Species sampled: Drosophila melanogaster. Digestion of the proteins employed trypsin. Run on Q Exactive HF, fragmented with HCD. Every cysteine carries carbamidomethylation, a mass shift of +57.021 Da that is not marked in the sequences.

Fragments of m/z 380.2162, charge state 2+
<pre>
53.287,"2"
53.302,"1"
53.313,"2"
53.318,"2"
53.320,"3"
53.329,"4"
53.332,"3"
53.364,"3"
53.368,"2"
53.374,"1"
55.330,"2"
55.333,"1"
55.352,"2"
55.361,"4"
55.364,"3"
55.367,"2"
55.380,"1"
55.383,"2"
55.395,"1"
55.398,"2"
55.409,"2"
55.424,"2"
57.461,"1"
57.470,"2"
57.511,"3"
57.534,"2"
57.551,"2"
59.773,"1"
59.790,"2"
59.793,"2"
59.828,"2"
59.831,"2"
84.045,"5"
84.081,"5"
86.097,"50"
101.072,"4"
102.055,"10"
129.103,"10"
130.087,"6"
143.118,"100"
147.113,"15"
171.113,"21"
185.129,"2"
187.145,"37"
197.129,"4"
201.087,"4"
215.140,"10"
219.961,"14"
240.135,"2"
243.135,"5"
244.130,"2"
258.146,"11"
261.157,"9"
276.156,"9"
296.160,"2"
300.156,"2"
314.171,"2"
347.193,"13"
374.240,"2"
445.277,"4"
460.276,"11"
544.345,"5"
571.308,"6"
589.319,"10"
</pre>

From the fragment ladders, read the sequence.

Precursor m/z 380.2162, charge 2+, neutral mass 758.418 Da.

We read the y series from the C-terminus, starting from water plus a proton (19.018):
y1 147.113: +128.095 = K
y2 276.156: +129.043 = E
y3 347.193: +71.037 = A
y4 460.276: +113.083 = L/I
y5 589.319: +129.043 = E
Last y ion to whole peptide (MH+): 170.11 = a gap that fits A + V, or G + L/I (order open)

We read the b series from the N-terminus, starting from a proton (1.007):
b2 171.113: +170.106 = a gap that fits A + V, or G + L/I (order open)
b3 300.156: +129.043 = E

From these steps alone: (170.106 Da)ELAEK. Leu and Ile weigh the same, so both are written L.

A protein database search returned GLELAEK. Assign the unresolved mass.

GL weighs 170.106, for the gap of 170.106.
The whole peptide comes to 758.417 Da, against 758.418 measured.

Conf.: 0.99
Fragment matches: immonium E-H2O at 84.045 | immonium K-NH3 at 84.081 | immonium L/I at 86.097 | immonium E at 102.055 | y1-H2O at 129.103 | y1-NH3 at 130.087 | a2 at 143.118 | y1 at 147.113 | b2 at 171.113 | internal LA at 185.129 | internal AE at 201.087 | internal LE-CO at 215.140 | internal LE at 243.135 | y2-H2O at 258.146 | y2 at 276.156 | internal ELA-H2O at 296.160 | b3 at 300.156 | internal ELA at 314.171 | y3 at 347.193 | y4 at 460.276 | y5-H2O at 571.308 | y5 at 589.319